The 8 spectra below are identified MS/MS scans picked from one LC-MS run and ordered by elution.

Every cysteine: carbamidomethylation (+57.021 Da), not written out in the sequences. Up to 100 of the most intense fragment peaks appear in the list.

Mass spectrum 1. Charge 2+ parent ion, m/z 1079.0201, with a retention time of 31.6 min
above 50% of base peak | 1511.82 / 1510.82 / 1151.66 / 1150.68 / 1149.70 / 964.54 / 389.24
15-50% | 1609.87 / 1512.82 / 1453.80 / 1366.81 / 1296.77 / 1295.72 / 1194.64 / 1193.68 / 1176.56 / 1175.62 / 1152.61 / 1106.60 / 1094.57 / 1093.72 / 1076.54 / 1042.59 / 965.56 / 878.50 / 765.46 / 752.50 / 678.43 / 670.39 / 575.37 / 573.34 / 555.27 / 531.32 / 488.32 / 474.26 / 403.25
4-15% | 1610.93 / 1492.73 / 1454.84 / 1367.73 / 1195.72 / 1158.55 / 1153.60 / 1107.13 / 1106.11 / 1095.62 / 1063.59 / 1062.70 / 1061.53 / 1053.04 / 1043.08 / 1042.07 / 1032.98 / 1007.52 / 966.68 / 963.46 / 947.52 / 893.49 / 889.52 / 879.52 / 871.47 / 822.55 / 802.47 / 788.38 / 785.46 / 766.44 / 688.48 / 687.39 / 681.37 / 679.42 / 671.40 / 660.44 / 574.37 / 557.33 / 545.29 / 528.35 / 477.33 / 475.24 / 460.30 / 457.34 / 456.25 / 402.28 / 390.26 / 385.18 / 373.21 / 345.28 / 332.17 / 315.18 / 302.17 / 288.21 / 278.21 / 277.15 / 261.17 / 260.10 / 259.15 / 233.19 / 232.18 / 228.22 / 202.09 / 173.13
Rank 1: GVPAGFGM(+15.99)GSSAASAAATAVAFDK
Chance of being right: 85%
Elemental formula: C93H145N25O32S
Theoretical neutral mass: 2156.0208 Da
Bonds covered: 5 of 23
Taxon: Nitrosopumilus maritimus
Precursor neutral mass: 2156.026 Da
What each peak is: 822.55 = y8, 893.49 = y9, 1193.68 = y13, 1367.73 = y15, 1106.60 = b13, 1175.62 = b14-18, 1007.52 = a12, 947.52 = y10-17 or b11-17, 964.54 = b11 or y10, 1176.56 = b14-18 isotope

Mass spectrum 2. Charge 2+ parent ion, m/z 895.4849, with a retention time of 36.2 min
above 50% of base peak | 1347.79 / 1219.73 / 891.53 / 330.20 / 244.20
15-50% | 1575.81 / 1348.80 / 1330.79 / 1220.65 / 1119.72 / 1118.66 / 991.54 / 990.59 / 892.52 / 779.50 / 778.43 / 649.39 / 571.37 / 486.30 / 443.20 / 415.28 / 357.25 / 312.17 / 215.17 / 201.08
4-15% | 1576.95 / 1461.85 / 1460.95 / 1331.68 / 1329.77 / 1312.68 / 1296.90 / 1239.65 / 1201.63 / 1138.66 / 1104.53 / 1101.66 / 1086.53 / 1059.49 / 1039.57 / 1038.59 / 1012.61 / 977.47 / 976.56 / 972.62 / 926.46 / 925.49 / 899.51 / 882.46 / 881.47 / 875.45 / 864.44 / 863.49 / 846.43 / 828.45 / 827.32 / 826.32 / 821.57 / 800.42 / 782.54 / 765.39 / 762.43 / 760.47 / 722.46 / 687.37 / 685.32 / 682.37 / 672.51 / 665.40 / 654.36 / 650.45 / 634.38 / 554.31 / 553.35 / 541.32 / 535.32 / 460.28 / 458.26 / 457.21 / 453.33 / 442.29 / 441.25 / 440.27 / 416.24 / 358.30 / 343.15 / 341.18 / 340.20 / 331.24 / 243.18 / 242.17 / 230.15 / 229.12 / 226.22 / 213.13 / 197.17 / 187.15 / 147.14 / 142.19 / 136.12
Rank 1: LTDIQTQVIEYELPK
Chance of being right: 99%
Elemental formula: C81H132N18O27
Theoretical neutral mass: 1788.9509 Da
Bonds covered: 13 of 14
Taxon: Nitrosopumilus maritimus
Precursor neutral mass: 1788.955 Da
What each peak is: 147.14 = y1, 244.20 = y2, 357.25 = y3, 486.30 = y4, 649.39 = y5, 778.43 = y6, 891.53 = y7, 990.59 = y8, 1118.66 = y9, 1219.73 = y10, 1347.79 = y11, 1460.95 = y12, 1575.81 = y13, 215.17 = b2, 330.20 = b3, 443.20 = b4, 571.37 = b5, 672.51 = b6, 800.42 = b7, 899.51 = b8, 1012.61 = b9, 226.22 = y2-18, 340.20 = y3-17, 760.47 = y6-18, 972.62 = y8-18, 1101.66 = y9-17, 1201.63 = y10-18, 1329.77 = y11-18, 1330.79 = y11-17, 665.40 = y11-18^2+, 197.17 = b2-18, 312.17 = b3-18, 553.35 = b5-18, 654.36 = b6-18, 782.54 = b7-18, 881.47 = b8-18, 882.46 = b8-17, 187.15 = a2, 415.28 = a4, 136.12 = imm. Y, 358.30 = y3 isotope, 650.45 = y5 isotope, 779.50 = y6 isotope, 892.52 = y7 isotope, 991.54 = y8 isotope, 1119.72 = y9 isotope, 1220.65 = y10 isotope, 1331.68 = y11-17 isotope, 1348.80 = y11 isotope, 1461.85 = y12 isotope, 1576.95 = y13 isotope

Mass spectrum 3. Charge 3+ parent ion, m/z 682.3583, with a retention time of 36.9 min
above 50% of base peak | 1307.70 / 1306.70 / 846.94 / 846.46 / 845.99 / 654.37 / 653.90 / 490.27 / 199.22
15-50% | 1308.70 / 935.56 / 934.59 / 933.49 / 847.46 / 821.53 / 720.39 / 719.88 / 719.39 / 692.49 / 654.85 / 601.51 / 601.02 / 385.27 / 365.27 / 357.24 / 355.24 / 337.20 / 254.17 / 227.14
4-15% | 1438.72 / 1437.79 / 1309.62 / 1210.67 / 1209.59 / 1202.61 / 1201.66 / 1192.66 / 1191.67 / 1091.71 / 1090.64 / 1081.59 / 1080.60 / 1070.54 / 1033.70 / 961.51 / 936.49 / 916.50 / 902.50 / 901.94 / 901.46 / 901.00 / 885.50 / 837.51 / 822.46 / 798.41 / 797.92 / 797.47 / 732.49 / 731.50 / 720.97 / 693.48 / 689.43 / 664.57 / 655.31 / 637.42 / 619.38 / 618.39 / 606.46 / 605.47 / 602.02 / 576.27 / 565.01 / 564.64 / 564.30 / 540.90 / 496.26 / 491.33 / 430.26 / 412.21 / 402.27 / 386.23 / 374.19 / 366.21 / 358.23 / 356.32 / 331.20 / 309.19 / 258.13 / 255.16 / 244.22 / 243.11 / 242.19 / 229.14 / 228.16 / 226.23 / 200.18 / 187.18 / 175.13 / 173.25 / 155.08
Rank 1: LLQPGVMPEFSDLKPSMR
Chance of being right: 99%
Elemental formula: C91H149N23O26S2
Theoretical neutral mass: 2044.0486 Da
Bonds covered: 13 of 17
Taxon: Nitrosopumilus maritimus
Precursor neutral mass: 2044.053 Da
What each peak is: 175.13 = y1, 490.27 = y4, 618.39 = y5, 731.50 = y6, 846.46 = y7, 933.49 = y8, 1080.60 = y9, 540.90 = y9^2+, 1209.59 = y10, 605.47 = y10^2+, 1306.70 = y11, 653.90 = y11^2+, 1437.79 = y12, 719.39 = y12^2+, 797.47 = y14^2+, 845.99 = y15^2+, 564.64 = y15^3+, 227.14 = b2, 355.24 = b3, 916.50 = y8-17, 901.00 = y16-18^2+, 337.20 = b3-18, 199.22 = a2, 356.32 = b3 isotope, 619.38 = y5 isotope, 732.49 = y6 isotope, 1081.59 = y9 isotope, 1210.67 = y10 isotope, 1307.70 = y11 isotope, 1438.72 = y12 isotope

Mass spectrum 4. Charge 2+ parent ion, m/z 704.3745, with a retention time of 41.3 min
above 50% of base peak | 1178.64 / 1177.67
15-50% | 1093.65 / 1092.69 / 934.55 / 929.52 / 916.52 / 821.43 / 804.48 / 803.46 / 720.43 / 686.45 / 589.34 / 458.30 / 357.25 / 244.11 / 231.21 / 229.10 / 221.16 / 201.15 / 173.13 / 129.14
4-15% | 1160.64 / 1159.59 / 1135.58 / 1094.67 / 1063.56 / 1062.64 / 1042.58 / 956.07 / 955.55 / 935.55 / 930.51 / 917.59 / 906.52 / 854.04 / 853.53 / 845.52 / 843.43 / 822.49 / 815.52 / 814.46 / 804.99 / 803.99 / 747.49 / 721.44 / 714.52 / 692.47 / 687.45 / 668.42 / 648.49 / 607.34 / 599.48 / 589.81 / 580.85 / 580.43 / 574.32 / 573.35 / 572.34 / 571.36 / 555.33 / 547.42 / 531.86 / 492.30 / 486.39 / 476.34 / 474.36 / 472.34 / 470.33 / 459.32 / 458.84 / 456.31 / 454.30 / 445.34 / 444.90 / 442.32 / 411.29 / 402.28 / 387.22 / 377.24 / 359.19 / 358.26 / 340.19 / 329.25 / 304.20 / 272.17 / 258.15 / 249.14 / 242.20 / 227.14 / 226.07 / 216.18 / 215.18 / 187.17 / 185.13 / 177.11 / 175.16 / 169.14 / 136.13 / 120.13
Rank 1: TFKDDLTLQDIV
Chance of being right: 99%
Elemental formula: C63H102N14O22
Theoretical neutral mass: 1406.7293 Da
Bonds covered: 9 of 11
Taxon: Nitrosopumilus maritimus
Precursor neutral mass: 1406.734 Da
What each peak is: 231.21 = y2, 916.52 = y8, 249.14 = b2, 377.24 = b3, 492.30 = b4, 607.34 = b5, 720.43 = b6, 821.43 = b7, 934.55 = b8, 1062.64 = b9, 1177.67 = b10, 329.25 = y3-17, 456.31 = y4-18, 589.34 = b5-18, 803.46 = b7-18, 221.16 = a2, 692.47 = a6, 906.52 = a8, 1159.59 = y10 or b10-18, 120.13 = imm. F, 721.44 = b6 isotope, 822.49 = b7 isotope, 935.55 = b8 isotope, 1063.56 = b9 isotope, 1178.64 = b10 isotope

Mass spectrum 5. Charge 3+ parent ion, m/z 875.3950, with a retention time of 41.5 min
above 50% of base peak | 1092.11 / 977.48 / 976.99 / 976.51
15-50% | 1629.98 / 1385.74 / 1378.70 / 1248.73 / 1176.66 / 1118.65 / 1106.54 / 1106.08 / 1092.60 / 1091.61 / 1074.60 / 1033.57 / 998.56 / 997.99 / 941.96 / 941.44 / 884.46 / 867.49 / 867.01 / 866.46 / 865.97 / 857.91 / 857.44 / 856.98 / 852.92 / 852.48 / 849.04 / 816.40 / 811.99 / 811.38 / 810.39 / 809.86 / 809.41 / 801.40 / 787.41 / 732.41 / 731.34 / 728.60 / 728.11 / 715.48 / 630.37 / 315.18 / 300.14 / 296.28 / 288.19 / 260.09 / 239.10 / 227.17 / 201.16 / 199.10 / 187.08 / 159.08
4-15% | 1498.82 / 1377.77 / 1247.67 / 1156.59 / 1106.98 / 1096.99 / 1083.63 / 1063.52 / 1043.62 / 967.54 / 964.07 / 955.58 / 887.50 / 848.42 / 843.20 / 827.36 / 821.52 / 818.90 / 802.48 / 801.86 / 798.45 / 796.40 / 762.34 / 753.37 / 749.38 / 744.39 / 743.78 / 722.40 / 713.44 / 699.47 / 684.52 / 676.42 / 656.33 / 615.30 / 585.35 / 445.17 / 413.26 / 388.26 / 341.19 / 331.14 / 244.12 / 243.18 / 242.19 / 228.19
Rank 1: GEQVSELDLCDEMSDELKEEIR
Chance of being right: 90%
Elemental formula: C106H174N28O45S2
Theoretical neutral mass: 2623.1629 Da
Bonds covered: 10 of 21
Taxon: Nitrosopumilus maritimus
Precursor neutral mass: 2623.163 Da
What each peak is: 288.19 = y2, 787.41 = y6, 1118.65 = y9, 1378.70 = y11, 827.36 = y13^2+, 941.44 = y15^2+, 997.99 = y16^2+, 1106.08 = y18^2+, 187.08 = b2, 315.18 = b3, 630.37 = b6, 656.33 = y5-18, 159.08 = a2

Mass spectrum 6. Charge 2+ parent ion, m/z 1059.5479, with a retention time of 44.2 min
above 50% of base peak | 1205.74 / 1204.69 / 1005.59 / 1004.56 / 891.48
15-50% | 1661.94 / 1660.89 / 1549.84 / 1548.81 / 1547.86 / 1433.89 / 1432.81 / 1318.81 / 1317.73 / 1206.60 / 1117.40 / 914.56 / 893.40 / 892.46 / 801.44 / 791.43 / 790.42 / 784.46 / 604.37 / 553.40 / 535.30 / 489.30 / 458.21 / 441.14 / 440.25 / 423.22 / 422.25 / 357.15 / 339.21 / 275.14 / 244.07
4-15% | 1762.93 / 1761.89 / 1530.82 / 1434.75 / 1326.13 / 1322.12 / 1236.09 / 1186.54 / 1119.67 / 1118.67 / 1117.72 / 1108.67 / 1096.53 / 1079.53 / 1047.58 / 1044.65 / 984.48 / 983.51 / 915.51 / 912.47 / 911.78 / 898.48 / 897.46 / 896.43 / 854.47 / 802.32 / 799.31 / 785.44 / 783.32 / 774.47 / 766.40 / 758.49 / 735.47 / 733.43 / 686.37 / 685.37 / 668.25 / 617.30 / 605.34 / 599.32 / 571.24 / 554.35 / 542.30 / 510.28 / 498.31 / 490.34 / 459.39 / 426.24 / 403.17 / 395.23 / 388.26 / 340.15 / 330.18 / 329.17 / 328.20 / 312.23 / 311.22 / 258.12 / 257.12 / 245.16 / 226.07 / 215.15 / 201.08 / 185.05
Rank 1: ENLTLDDISLITGEDTIQK
Chance of being right: 99%
Elemental formula: C90H152N22O36
Theoretical neutral mass: 2117.0740 Da
Bonds covered: 16 of 18
Taxon: Nitrosopumilus maritimus
Precursor neutral mass: 2117.081 Da
What each peak is: 275.14 = y2, 388.26 = y3, 489.30 = y4, 604.37 = y5, 733.43 = y6, 790.42 = y7, 891.48 = y8, 1004.56 = y9, 1117.72 = y10, 1204.69 = y11, 1317.73 = y12, 1432.81 = y13, 1547.86 = y14, 774.47 = y14^2+, 1660.89 = y15, 1761.89 = y16, 244.07 = b2, 357.15 = b3, 458.21 = b4, 571.24 = b5, 686.37 = b6, 801.44 = b7, 914.56 = b8, 257.12 = y2-18, 1530.82 = y14-17, 226.07 = b2-18, 339.21 = b3-18, 440.25 = b4-18, 553.40 = b5-18, 668.25 = b6-18, 783.32 = b7-18, 896.43 = b8-18, 897.46 = b8-17, 983.51 = b9-18, 984.48 = b9-17, 1096.53 = b10-18, 329.17 = a3, 459.39 = b4 isotope, 605.34 = y5 isotope, 791.43 = y7 isotope, 892.46 = y8 isotope, 915.51 = b8 isotope, 1005.59 = y9 isotope, 1118.67 = y10 isotope, 1318.81 = y12 isotope, 1548.81 = y14 isotope, 1661.94 = y15 isotope, 1762.93 = y16 isotope

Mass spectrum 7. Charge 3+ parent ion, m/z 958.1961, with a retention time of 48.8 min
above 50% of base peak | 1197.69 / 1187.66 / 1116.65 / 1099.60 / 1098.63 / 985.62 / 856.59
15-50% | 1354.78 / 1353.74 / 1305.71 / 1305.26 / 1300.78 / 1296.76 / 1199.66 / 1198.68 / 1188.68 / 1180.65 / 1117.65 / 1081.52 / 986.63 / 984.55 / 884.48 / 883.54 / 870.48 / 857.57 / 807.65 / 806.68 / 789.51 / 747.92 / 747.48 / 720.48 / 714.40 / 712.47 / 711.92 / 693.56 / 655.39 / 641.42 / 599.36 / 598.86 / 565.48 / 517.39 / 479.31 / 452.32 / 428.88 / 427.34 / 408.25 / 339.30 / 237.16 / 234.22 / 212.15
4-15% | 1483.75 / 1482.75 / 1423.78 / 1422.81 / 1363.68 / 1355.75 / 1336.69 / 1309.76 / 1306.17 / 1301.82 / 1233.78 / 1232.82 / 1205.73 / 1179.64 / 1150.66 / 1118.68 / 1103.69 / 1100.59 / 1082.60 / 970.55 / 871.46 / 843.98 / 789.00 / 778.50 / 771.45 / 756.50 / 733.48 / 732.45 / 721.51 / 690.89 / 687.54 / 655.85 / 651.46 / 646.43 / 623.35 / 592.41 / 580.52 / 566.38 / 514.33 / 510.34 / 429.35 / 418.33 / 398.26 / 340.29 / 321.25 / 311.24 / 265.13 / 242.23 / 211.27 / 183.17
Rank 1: LKPIQLIPSIESAEGVVNTYQIASSSK
Chance of being right: 99%
Elemental formula: C128H214N32O42
Theoretical neutral mass: 2871.5593 Da
Bonds covered: 20 of 26
Taxon: Nitrosopumilus maritimus
Precursor neutral mass: 2871.566 Da
What each peak is: 234.22 = y2, 321.25 = y3, 408.25 = y4, 479.31 = y5, 592.41 = y6, 720.48 = y7, 883.54 = y8, 984.55 = y9, 1098.63 = y10, 1197.69 = y11, 599.36 = y11^2+, 1296.76 = y12, 1353.74 = y13, 1482.75 = y14, 985.62 = y19^2+, 242.23 = b2, 339.30 = b3, 580.52 = b5, 693.56 = b6, 806.68 = b7, 1232.82 = b11, 789.00 = b15^2+, 1179.64 = y11-18, 1180.65 = y11-17, 311.24 = a3, 452.32 = b4 or b8^2+, 721.51 = y7 isotope, 807.65 = b7 isotope, 884.48 = y8 isotope, 1099.60 = y10 isotope, 1198.68 = y11 isotope, 1354.78 = y13 isotope, 1483.75 = y14 isotope

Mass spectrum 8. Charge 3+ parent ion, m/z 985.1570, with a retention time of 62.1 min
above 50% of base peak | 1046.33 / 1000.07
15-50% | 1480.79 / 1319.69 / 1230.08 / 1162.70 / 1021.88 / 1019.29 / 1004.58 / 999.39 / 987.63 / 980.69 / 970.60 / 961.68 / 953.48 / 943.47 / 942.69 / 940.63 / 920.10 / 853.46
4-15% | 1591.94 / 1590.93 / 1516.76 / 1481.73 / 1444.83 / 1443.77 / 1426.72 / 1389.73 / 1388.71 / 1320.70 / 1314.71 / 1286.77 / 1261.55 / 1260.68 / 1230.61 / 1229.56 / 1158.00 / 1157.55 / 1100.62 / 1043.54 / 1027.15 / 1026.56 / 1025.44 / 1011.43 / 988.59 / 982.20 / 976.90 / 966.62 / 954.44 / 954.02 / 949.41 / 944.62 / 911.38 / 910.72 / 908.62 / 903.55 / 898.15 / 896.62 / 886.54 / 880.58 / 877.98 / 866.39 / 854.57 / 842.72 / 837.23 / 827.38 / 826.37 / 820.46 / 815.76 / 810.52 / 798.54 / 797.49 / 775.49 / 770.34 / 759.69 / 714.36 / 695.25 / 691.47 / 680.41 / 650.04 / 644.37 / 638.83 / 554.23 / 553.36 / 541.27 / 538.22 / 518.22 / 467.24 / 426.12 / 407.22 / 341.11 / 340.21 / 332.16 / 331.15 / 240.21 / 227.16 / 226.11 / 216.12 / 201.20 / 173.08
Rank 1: SQLTEM(+15.99)GFDPQIFDNNLTEIEALLAK
Chance of being right: 90%
Elemental formula: C130H205N31O45S
Theoretical neutral mass: 2952.4427 Da
Bonds covered: 9 of 25
Taxon: Nitrosopumilus maritimus
Precursor neutral mass: 2952.449 Da
What each peak is: 331.15 = y3, 644.37 = y6, 886.54 = y8, 987.63 = y9, 1100.62 = y10, 1443.77 = y13, 1590.93 = y14, 216.12 = b2, 1025.44 = b9, 201.20 = y2-17, 970.60 = y9-17, 1426.72 = y13-17, 541.27 = b5-18, 988.59 = y9 isotope, 1026.56 = b9 isotope, 1444.83 = y13 isotope, 1591.94 = y14 isotope

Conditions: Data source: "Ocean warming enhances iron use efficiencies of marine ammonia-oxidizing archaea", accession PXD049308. Species of origin: Nitrosopumilus maritimus SCM1. The sample: strain: SCM1; material: whole cells; medium: trace metal clean medium with 1 mM ammonia. Proteins were proteolysed with trypsin. MS instrument: Orbitrap Fusion. Expect fragment mass errors of up to 0.5 m/z.